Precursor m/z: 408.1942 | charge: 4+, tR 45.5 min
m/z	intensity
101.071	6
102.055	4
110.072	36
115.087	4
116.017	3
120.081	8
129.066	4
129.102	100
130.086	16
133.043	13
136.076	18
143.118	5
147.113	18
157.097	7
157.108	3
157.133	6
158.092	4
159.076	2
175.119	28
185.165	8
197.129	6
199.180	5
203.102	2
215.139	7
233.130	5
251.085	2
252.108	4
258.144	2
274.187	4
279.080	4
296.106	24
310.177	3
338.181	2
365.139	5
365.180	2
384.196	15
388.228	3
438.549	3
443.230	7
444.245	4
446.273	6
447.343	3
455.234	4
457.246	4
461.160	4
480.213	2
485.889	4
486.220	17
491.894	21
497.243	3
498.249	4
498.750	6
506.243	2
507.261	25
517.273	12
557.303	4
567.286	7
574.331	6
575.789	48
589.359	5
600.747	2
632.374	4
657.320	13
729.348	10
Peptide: GVC[+57.0215]YHQRPDENVR
Estimated confidence: very high, 99%
Modified residues: carbamidomethylation on C3 | Chemical formula: C67H104N24O22S | Theoretical neutral mass: 1628.7478 Da | Precursor error: -0.0 ppm | Share of listed intensity explained: 65% | Measured neutral mass: 1628.748 Da | Order not fixed by the main ion series: G1-V2, P8-D9
Assigned peaks:
a2 129.102
y9++ 575.789
immonium H 110.072
y1 175.119
y8++ 507.261
y11+++ 491.894
immonium Y 136.076
y9+++ 384.196
immonium C(cam) 133.043
y10++ 657.320
y4 517.273
y6 729.348
b2 157.097
y7++ 443.230
y8-NH3++ 498.750
immonium Q 101.071
y8-H2O++ 498.249
immonium E 102.055
b12+++ 485.889
y1-NH3 158.092
y2 274.187
int. C[+57.0215]YH 461.160
int. QRPD 497.243
y3 388.228
y10+++ 438.549
y1-H2O 157.108
y6++ 365.180

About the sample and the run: Source species: Homo sapiens. Recorded for this sample: material: ejaculated spermatozoa. For these spectra the fragmentation method was HCD.